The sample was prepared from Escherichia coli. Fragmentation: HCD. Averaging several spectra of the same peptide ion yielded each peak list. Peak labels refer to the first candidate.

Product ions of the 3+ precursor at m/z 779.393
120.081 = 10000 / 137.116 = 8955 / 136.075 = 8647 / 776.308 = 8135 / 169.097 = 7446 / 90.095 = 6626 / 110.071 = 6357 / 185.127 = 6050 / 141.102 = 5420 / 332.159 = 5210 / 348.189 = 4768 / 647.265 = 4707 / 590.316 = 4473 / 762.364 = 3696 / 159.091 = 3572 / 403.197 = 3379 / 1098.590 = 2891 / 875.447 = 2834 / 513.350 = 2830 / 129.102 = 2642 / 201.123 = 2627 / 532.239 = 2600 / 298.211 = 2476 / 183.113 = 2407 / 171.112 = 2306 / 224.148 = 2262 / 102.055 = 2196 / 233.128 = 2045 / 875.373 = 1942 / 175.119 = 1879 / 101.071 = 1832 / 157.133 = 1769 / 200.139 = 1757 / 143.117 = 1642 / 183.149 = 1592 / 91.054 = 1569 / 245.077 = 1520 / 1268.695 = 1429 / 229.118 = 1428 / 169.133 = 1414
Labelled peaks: b_3 +(prop)-AGF = 332.159 | b_4 +A = 403.197 | b_5 +E = 532.239 | b_6 +D = 647.265 | b_7 +E = 776.308 | b_8 +V = 875.373 | imm E = 102.055 | imm F = 120.081 | imm Y = 136.075
Match: (prop)-AGFAEDEVVAVSK(prop)LGDIEYR(prop)
Match probability: 90%
Modified residues: propionylation on the N-terminus, propionylation on K13 and propionylation on R20
Calculated mass: 2335.1584 Da
Bonds covered: 6 of 19
Residues whose order the peaks leave open: A1-F3, V9-R20